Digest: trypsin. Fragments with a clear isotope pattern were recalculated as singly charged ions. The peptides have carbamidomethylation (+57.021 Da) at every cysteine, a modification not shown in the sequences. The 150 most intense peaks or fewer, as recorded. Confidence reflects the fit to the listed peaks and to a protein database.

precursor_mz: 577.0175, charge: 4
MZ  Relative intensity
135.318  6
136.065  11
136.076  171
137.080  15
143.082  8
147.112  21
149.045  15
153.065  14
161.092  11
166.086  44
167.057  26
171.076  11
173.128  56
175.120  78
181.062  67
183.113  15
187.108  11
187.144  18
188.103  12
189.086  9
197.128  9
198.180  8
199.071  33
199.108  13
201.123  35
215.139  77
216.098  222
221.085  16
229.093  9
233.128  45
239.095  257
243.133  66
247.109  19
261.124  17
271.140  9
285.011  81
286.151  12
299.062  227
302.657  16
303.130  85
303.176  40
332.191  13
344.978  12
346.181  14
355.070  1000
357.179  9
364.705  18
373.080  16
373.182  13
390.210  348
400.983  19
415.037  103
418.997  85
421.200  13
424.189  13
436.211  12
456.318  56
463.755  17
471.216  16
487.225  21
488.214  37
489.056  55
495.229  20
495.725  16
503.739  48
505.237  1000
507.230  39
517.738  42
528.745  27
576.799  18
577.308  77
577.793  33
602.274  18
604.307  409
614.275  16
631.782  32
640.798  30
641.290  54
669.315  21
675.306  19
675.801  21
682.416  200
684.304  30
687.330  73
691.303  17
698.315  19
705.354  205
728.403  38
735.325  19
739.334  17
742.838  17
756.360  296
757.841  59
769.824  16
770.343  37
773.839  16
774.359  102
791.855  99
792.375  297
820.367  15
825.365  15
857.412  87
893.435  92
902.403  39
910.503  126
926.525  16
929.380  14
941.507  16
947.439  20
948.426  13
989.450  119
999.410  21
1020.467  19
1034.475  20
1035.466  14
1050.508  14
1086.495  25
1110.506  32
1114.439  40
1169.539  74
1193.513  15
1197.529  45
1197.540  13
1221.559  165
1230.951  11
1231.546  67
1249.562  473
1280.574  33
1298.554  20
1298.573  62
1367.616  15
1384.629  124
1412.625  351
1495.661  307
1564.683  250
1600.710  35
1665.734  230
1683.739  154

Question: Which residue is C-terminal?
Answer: Arginine (R)

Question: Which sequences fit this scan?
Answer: SQSPIDHHSPYYTSTVDSQR (99%)

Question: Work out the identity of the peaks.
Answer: y4 (505.237), b11 (1249.562), y5 (604.307), b12 (1412.625), y3 (390.210), b13-H2O (1495.661), y7 (792.375), b2 (216.098), y6 (705.354), imm. Y (136.076), a11 (1221.559), b15-H2O (1683.739), a12 (1384.629), b9 (989.450), b14-H2O++ (791.855), y8 (893.435), b3 (303.130), y1 (175.120), b11-H2O (1231.546), int TV-CO (173.128), int PY-CO (233.128), y2 (303.176), b8 (902.403), y4-NH3 (488.214), int TV (201.123), b14 (1600.710), b2-NH3 (199.071), y9++ (528.745), b10 (1086.495), y4-H2O (487.225), b9++ (495.229), int PY (261.124), y5++ (302.657), int TV-H2O (183.113), imm. Y 13C (137.080), y3-NH3 (373.182), int PYY (424.189), a2 (188.103), y2-NH3 (286.151), int TS-CO (161.092), int TS-H2O (171.076), int TS (189.086)

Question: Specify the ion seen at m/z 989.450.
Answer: m/z: 989.450 | Ion: b9 | Description: the first 9 residues (SQSPIDHHS), charge 1+

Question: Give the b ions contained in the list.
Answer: b2, b3, b8, b9, b10, b11, b12 and b14.

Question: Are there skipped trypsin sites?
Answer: No missed cleavages.

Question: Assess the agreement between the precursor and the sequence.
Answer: The computed m/z is 577.0175; the error is therefore +0.1 ppm.